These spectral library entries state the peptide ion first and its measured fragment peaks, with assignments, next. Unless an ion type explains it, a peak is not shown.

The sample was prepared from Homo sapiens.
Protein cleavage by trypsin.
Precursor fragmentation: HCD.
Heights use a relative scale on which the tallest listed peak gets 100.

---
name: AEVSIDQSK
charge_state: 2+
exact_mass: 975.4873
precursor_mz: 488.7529
mass_to_charge: [129.1029, 147.1136, 159.1140, 173.0931, 173.1293, 183.1132, 187.1088, 201.0882, 201.1241, 216.1360, 229.1190, 234.1465, 244.0939, 300.1576, 331.1273, 344.1941, 345.1794, 362.2049, 387.1868, 415.2220, 477.2333, 590.3160, 677.3494, 759.3929, 776.4196]
abundance: [15, 4, 3, 81, 10, 4, 5, 100, 11, 4, 2, 14, 16, 3, 3, 16, 23, 17, 2, 3, 38, 27, 79, 3, 60]
ann: ["y1-H2O", "y1", "internal VS-CO", "a2", "internal SI-CO", "internal SI-H2O", "internal VS", "b2", "internal SI", "y2-H2O", "internal EV", "y2", "internal DQ", "b3", "internal DQS", "y3-H2O", "y3-NH3", "y3", "b4", "internal VSID", "y4", "y5", "y6", "y7-NH3", "y7"]
Confidence in the match: confident, 99%